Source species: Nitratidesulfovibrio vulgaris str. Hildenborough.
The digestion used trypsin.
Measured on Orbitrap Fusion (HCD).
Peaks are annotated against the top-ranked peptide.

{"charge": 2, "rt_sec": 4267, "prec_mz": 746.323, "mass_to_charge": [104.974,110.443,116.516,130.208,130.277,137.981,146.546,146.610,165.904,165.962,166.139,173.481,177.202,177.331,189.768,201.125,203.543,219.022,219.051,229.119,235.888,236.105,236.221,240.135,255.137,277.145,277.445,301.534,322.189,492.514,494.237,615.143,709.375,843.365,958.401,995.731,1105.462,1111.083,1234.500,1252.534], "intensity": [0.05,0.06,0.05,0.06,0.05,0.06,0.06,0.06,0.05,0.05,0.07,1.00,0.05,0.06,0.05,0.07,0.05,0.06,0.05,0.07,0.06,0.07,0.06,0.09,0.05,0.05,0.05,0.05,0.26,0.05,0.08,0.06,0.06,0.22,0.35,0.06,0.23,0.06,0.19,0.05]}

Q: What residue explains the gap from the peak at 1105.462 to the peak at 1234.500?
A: Delta = 129.038; match: glutamate (E) (residue mass 129.043).

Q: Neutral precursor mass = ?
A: Mass (neutral) 1490.631 Da, computed as (m/z − 1.00728) × 2.

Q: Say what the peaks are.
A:
- 322.189: y2 +FR
- 494.237: y4 +GD
- 843.365: y7 +FSD
- 958.401: y8 +D
- 1105.462: y9 +F
- 1234.500: y10 +E
- 240.135: b3-H2O

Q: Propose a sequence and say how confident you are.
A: GTVEFDFSDGDFR
Estimated confidence: confident, 99%

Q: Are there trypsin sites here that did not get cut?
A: Zero.

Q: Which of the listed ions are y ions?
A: y2, y4, y7, y8, y9 and y10.

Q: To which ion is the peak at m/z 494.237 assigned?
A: m/z 494.237 = y4; the last 4 residues (GDFR), charge 1+.